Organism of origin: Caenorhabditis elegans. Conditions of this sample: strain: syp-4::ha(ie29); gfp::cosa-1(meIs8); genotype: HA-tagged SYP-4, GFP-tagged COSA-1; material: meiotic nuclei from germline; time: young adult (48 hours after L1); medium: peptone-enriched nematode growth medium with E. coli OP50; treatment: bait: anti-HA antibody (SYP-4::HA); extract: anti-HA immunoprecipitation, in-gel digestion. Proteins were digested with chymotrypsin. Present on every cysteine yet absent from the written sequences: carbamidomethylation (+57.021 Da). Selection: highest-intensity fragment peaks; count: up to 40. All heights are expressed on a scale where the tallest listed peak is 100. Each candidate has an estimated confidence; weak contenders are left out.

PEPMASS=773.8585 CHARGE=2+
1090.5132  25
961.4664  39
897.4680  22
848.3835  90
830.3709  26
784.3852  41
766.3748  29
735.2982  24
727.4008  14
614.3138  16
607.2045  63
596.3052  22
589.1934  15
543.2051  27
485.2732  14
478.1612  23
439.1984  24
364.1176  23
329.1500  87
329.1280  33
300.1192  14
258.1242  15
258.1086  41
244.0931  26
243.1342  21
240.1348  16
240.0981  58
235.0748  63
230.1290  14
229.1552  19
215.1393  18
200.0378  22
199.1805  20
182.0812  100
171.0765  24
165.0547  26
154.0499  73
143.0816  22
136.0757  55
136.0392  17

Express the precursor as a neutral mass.
1545.702 Da, obtained as 2 × (m/z − 1.00728).

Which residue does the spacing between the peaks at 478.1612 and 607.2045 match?
The step is 129.0433; glutamate (E) has residue mass 129.0426 and matches it.

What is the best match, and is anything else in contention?
SM(ox)ENEKLIEQFY, 99%

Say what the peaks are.
136.0757 [immonium Y], 171.0765 [b2-CH4SO], 182.0812 [y1], 215.1393 [IE-CO internal], 235.0748 [b2], 240.0981 [EQ-H2O internal], 243.1342 [IE internal], 244.0931 [EN internal], 258.1086 [EQ internal], 300.1192 [b3-CH4SO], 329.1500 [y2], 364.1176 [b3], 439.1984 [y3-H2O], 478.1612 [b4], 485.2732 [NEKL internal], 543.2051 [b5-CH4SO], 589.1934 [b5-H2O], 607.2045 [b5], 735.2982 [b6], 784.3852 [b7-CH4SO], 830.3709 [b7-H2O], 848.3835 [b7], 897.4680 [b8-CH4SO], 961.4664 [b8], 1090.5132 [b9]

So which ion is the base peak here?
mz=182.0812; ion=y1; description=the last residue (Y), charge 1+

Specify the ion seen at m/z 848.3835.
The annotation at m/z 848.3835 is b7, which stands for the first 7 residues (SMENEKL), charge 1+.